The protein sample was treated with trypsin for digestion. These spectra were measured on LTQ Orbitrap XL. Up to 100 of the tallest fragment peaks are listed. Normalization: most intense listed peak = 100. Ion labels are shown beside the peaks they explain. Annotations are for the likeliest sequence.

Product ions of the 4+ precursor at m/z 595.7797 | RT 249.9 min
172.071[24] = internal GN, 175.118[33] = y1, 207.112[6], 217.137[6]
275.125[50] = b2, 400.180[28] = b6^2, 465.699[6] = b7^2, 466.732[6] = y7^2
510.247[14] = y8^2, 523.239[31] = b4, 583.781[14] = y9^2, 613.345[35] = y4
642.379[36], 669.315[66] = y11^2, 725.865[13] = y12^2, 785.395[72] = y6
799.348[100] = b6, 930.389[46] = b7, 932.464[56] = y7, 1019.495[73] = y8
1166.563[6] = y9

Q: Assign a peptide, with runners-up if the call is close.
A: HHTFFEMLGNFSFGDYFKR
Reliability: confident, 99%